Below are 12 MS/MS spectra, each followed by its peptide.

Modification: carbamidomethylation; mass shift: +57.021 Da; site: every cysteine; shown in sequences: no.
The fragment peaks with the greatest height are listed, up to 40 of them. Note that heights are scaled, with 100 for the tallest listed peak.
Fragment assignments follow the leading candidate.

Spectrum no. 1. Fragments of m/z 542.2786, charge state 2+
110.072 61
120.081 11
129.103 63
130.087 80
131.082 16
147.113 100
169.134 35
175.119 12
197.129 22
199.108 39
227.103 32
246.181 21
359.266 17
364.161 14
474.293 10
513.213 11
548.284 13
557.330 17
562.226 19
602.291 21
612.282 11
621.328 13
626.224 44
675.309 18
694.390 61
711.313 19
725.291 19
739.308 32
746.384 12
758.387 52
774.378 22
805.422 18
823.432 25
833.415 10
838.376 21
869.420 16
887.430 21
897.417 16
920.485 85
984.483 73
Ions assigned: 147.113: y1 +K; 246.181: y2 +V; 359.266: y3 +L; 474.293: y4 +D; 621.328: y5 +M[Oxidation]; 758.387: y6 +H; 887.430: y7 +E; 984.483: y8 +P; 197.129: b2 +VP; 725.291: b6; 838.376: b7 +L; 129.103: y1-H2O; 130.087: y1-NH3; 557.330: y5-CH4SO; 694.390: y6-CH4SO; 823.432: y7-CH4SO; 869.420: y7-H2O; 920.485: y8-CH4SO; 774.378: b7-CH4SO; 169.134: a2; 199.108: int(PE-CO); 227.103: int(PE); 364.161: int(PEH); 513.213: int(HM[Oxidation]DL); 626.224: int(PEHM[Oxidation]D); 739.308: int(PEHM[Oxidation]DL); 110.072: Imm-H
Matches:
1) VPEHM[Oxidation]DLVK: very strong, 99%
Formula: C47H78N12O15S
Bonds covered: 8 of 8
Measured neutral mass: 1082.543 Da
Residues the ladder does not order: none

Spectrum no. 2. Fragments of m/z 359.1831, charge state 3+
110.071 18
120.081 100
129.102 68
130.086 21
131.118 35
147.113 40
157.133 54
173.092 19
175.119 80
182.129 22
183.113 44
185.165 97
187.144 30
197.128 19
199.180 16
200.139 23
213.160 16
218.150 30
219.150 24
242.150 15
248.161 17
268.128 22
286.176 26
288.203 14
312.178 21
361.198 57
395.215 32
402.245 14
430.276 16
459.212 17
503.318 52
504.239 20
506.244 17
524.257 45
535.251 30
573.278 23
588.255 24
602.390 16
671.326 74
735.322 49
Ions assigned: 175.119: y1 +R; 312.178: y2 +H; 459.212: y3 +M[Oxidation]; 588.255: y4 +E; 735.322: y5 +F; 242.150: b2 +LQ; 395.215: y3-CH4SO; 524.257: y4-CH4SO; 671.326: y5-CH4SO; 110.071: Imm-H; 120.081: Imm-F
Matches:
1) LQVFEM[Oxidation]HR: very strong, 99%
Formula: C47H74N14O13S
Bonds covered: 6 of 7
Measured neutral mass: 1074.527 Da
Residues the ladder does not order: L1-Q2

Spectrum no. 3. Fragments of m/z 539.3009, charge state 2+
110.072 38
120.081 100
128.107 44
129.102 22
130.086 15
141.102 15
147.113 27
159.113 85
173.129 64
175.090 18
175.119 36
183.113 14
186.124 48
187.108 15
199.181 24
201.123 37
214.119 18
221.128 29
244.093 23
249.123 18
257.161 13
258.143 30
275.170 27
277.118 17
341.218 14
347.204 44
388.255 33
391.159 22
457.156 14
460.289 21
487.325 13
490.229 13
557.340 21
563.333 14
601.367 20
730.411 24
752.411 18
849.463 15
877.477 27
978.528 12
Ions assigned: 147.113: y1 +K; 275.170: y2 +Q; 388.255: y3 +L; 487.325: y4 +V; 601.367: y5 +N; 730.411: y6 +E; 877.477: y7 +F; 978.528: y8 +T; 201.123: b2 +VT; 129.102: y1-H2O; 130.086: y1-NH3; 257.161: y2-H2O; 258.143: y2-NH3; 183.113: b2-H2O; 173.129: a2; 186.124: int(NV-CO); 214.119: int(NV); 221.128: int(TF-CO); 244.093: int(EN); 249.123: int(TF); 277.118: int(FE); 341.218: int(VLQ); 391.159: int(FEN); 490.229: int(FENV); 120.081: Imm-F
Matches:
1) VTFENVLQK: very strong, 99%
Formula: C49H80N12O15
Bonds covered: 8 of 8
Measured neutral mass: 1076.587 Da
Residues the ladder does not order: none

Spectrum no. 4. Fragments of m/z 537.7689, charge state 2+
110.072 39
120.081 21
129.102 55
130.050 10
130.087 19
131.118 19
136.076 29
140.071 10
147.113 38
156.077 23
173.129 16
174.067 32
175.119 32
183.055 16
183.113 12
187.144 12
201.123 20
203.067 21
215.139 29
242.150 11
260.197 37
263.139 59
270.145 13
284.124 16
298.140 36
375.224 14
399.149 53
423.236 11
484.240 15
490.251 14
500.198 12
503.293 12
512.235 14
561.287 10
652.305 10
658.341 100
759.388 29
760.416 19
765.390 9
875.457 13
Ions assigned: 147.113: y1 +K; 260.197: y2 +L; 375.224: y3 +D; 490.251: y4 +D; 561.287: y5 +A; 658.341: y6 +P; 759.388: y7 +T; 203.067: b2 +DS; 129.102: y1-H2O; 130.087: y1-NH3; 298.140: b3-H2O; 270.145: int(TPA); 284.124: int(PAD); 399.149: int(PADD); 512.235: int(PADDL)
Matches:
1) DSITPADDLK: very strong, 99%
Formula: C45H75N11O19
Bonds covered: 8 of 9
Measured neutral mass: 1073.523 Da
Residues the ladder does not order: D1-S2

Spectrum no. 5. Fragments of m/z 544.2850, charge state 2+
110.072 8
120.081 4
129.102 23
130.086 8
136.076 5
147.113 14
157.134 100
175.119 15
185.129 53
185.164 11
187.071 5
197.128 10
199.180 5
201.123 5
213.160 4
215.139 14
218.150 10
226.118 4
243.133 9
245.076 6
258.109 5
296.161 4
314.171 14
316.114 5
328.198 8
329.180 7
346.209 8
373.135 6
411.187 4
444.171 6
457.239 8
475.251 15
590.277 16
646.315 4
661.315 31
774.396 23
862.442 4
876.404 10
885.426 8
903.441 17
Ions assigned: 147.113: y1 +K; 218.150: y2 +A; 346.209: y3 +Q; 475.251: y4 +E; 590.277: y5 +D; 661.315: y6 +A; 774.396: y7 +L; 903.441: y8 +E; 185.129: b2 +AL; 314.171: b3 +E; 129.102: y1-H2O; 130.086: y1-NH3; 201.123: y2-NH3; 328.198: y3-H2O; 329.180: y3-NH3; 457.239: y4-H2O; 885.426: y8-H2O; 296.161: b3-H2O; 157.134: a2; 187.071: int(AD); 215.139: int(LE-CO); 243.133: int(LE); 245.076: int(DE); 258.109: int(EQ); 316.114: int(ADE); 373.135: int(DEQ); 444.171: int(ADEQ)
Matches:
1) ALELADEQAK: very strong, 99%
Formula: C46H78N12O18
Bonds covered: 8 of 9
Measured neutral mass: 1086.555 Da
Residues the ladder does not order: A1-L2

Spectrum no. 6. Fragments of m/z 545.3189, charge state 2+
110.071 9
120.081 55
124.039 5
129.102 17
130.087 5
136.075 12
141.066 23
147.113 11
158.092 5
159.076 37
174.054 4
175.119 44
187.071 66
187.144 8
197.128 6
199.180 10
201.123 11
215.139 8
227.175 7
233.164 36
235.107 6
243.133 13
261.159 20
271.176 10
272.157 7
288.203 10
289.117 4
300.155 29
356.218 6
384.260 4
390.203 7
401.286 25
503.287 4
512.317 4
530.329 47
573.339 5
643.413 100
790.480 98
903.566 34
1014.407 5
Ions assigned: 175.119: y1 +R; 288.203: y2 +L; 401.286: y3 +L; 530.329: y4 +E; 643.413: y5 +L; 790.480: y6 +F; 903.566: y7 +L; 187.071: b2 +GE; 300.155: b3 +L; 158.092: y1-NH3; 271.176: y2-NH3; 384.260: y3-NH3; 512.317: y4-H2O; 159.076: a2; 272.157: a3; 199.180: int(LL-CO); 215.139: int(EL-CO); 227.175: int(LL); 233.164: int(LF-CO); 243.133: int(EL); 261.159: int(LF); 356.218: int(LEL); 390.203: int(ELF); 503.287: int(ELFL); 120.081: Imm-F
Matches:
1) GELFLELLR: very strong, 99%
Formula: C51H84N12O14
Bonds covered: 7 of 8
Measured neutral mass: 1088.623 Da
Residues the ladder does not order: G1-E2

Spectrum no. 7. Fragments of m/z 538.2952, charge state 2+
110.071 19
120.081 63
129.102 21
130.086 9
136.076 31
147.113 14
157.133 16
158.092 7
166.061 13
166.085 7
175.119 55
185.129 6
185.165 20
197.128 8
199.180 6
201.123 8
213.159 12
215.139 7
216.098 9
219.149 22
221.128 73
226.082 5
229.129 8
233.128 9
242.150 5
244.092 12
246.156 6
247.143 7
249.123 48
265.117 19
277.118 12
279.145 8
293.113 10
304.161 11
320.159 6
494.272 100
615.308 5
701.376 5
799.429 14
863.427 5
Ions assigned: 175.119: y1 +R; 304.161: y2 +E; 863.427: y7; 213.159: b2 +VL; 158.092: y1-NH3; 615.308: y5-CH4SO; 799.429: y7-CH4SO; 185.165: a2
Matches:
1) VLALLM[Oxidation]DER: strong, 90%
Formula: C46H82N12O15S
Bonds covered: 3 of 8
Measured neutral mass: 1074.576 Da
Residues the ladder does not order: V1-L2, A3-D7

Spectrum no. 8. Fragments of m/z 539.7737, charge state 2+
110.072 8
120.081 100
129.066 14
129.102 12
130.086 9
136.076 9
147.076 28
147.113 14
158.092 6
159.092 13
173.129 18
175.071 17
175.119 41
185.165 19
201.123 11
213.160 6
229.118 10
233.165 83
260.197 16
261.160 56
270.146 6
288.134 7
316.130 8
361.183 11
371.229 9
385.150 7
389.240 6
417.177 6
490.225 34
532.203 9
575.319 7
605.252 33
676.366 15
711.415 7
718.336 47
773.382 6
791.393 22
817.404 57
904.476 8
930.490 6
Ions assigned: 147.113: y1 +K; 260.197: y2 +L; 389.240: y3 +E; 575.319: y4 +W; 676.366: y5 +T; 791.393: y6 +D; 904.476: y7 +L; 175.071: b2 +SS; 129.102: y1-H2O; 130.086: y1-NH3; 371.229: y3-H2O; 773.382: y6-H2O; 270.146: b3-H2O; 147.076: a2; 417.177: int(TWE); 532.203: int(DTWE); 159.092: Imm-W
Matches:
1) SSLDTWELK: very strong, 99%
Formula: C48H75N11O17
Bonds covered: 7 of 8
Measured neutral mass: 1077.533 Da
Residues the ladder does not order: none

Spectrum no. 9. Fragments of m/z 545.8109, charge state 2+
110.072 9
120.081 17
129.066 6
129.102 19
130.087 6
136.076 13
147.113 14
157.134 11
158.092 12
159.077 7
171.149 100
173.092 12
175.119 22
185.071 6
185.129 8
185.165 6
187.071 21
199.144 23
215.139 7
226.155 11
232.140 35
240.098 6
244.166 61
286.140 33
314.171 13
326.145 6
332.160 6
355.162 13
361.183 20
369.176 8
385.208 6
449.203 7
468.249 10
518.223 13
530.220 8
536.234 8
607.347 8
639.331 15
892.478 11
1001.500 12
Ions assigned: 147.113: y1 +K; 244.166: y2 +P; 607.347: y5 +YSI; 892.478: y8 +DAV; 199.144: b2 +VV; 314.171: b3 +D; 385.208: b4 +A; 129.102: y1-H2O; 130.087: y1-NH3; 226.155: y2-H2O; 171.149: a2; 159.077: int(DA-CO); 187.071: int(DA); 286.140: int(VDA); 449.203: int(DAVY); 136.076: Imm-Y
Matches:
1) VVDAVYSIPK: very strong, 99%
Formula: C51H83N11O15
Bonds covered: 6 of 9
Measured neutral mass: 1089.607 Da
Residues the ladder does not order: Y6-I8

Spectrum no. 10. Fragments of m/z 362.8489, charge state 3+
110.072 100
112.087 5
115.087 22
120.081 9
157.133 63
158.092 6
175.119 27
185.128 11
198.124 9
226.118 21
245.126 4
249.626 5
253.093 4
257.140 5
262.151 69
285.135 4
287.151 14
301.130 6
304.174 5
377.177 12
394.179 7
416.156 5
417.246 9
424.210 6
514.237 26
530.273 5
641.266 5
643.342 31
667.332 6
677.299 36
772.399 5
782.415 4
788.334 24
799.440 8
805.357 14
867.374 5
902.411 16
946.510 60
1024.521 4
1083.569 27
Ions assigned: 175.119: y1 +R; 262.151: y2 +S; 377.177: y3 +D; 514.237: y4 +H; 677.299: y5 +Y; 805.357: y6 +Q; 902.411: y7 +P; 185.128: b2 +AL; 158.092: y1-NH3; 245.126: y2-NH3; 788.334: y6-NH3; 394.179: y6-H2O^2; 157.133: a2; 198.124: int(PQ-CO); 226.118: int(PQ); 253.093: int(HD); 301.130: int(YH); 416.156: int(YHD); 641.266: int(PQYHD); 110.072: Imm-H; 112.087: Imm-R-NH3
Matches:
1) ALPQYHDSR: very strong, 99%
Formula: C47H71N15O15
Bonds covered: 7 of 8
Measured neutral mass: 1085.525 Da
Residues the ladder does not order: A1-L2

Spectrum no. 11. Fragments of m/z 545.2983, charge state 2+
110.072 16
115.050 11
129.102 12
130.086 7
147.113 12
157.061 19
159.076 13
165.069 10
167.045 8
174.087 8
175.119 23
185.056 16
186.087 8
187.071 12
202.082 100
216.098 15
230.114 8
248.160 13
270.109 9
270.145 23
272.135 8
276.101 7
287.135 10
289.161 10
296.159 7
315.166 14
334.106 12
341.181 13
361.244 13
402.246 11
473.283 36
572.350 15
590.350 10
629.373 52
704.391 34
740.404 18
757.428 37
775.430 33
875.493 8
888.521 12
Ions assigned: 147.113: y1 +K; 248.160: y2 +T; 361.244: y3 +L; 590.350: y5 +TQ; 704.391: y6 +N; 775.430: y7 +A; 888.521: y8 +L; 202.082: b2 +SN; 315.166: b3 +L; 129.102: y1-H2O; 130.086: y1-NH3; 185.056: b2-NH3; 174.087: a2; 186.087: int(AN); 216.098: int(NT); 230.114: int(TQ); 287.135: int(ANT)
Matches:
1) SNLANTQLTK: very strong, 99%
Formula: C45H80N14O17
Bonds covered: 7 of 9
Measured neutral mass: 1088.582 Da
Residues the ladder does not order: S1-N2, T6-Q7

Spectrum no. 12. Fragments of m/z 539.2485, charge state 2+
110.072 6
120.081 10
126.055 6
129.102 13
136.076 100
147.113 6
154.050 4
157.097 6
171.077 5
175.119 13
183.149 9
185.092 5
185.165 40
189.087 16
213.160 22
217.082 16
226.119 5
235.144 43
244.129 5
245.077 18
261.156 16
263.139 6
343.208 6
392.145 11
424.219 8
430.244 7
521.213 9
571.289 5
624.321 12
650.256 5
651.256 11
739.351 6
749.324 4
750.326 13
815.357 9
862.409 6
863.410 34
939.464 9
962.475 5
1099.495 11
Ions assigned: 147.113: y1 +K; 261.156: y2 +N; 424.219: y3 +Y; 571.289: y4 +F; 815.357: y6 +DE; 263.139: b2 +YV; 129.102: y1-H2O; 244.129: y2-NH3; 235.144: a2; 392.145: int(DEF); 120.081: Imm-F; 136.076: Imm-Y
Matches:
1) YVDEFYNK: very strong, 99%
Formula: C51H68N10O16
Bonds covered: 5 of 7
Measured neutral mass: 1076.482 Da
Residues the ladder does not order: Y1-V2, D3-E4

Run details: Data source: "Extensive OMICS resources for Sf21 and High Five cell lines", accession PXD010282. The study covers Spodoptera frugiperda and Trichoplusia ni. The sample: strain: Sf21; material: cells; extract: tryptic peptides, high pH reversed-phase prefractionated; method: MaxQuant Andromeda peak list, HCD FTMS. The proteins were cleaved with trypsin. Multiply charged fragments may be listed at their singly charged m/z, since the data were charge-deconvoluted.